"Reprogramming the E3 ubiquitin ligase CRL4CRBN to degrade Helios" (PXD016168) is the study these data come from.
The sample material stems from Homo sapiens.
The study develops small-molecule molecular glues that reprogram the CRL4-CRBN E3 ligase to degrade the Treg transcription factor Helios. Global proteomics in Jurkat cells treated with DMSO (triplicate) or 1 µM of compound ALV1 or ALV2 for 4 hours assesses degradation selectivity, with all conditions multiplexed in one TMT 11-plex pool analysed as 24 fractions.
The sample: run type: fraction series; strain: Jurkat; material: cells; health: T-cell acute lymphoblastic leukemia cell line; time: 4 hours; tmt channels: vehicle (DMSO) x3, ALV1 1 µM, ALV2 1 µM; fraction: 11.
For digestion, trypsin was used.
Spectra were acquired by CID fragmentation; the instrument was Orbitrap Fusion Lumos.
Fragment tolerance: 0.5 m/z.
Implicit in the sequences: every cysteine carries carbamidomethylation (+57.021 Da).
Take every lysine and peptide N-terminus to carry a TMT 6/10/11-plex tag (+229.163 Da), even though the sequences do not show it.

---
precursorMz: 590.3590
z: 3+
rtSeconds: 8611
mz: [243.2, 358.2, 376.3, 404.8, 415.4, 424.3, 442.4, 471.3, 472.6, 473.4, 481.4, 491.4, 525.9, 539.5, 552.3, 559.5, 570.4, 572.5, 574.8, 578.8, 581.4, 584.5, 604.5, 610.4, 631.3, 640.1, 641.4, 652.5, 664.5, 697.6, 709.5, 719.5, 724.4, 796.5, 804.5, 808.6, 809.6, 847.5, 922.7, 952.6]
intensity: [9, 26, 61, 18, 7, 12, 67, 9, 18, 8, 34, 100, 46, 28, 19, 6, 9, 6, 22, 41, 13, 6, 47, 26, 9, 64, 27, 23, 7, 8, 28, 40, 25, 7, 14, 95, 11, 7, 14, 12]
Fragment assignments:
* 491.4 = y2+
* 808.6 = b6+
* 442.4 = b2+
* 640.1 = b10++
* 376.3 = y1+
* 604.5 = y3+
* 525.9 = b8++
* 719.5 = y4+
* 481.4 = y6++
* 709.5 = b5+
* 539.5 = b3+
* 652.5 = b4+
* 404.8 = b6++
* 472.6 = y6-H2O++
* 922.7 = b7+
* 424.3 = y5++ or b2-H2O+
* 809.6 = b6+ M+1
* 697.6 = b11++
* 847.5 = y5+
* 664.5 = y10++
* 559.5 = y8++
* 584.5 = precursor-H2O+++
Candidates:
* LVPLGVNQDLDK (0.99)
Modifications: only the fixed ones
Formula: C74[13C]8H139N17[15N]2O23
Error: +2.9 ppm
Bond coverage: 10 of 11
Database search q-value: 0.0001
Source protein: Peregrin (BRPF1, P55201)
Measured neutral mass: 1768.055 Da
Order not shown by the fragments: L1-V2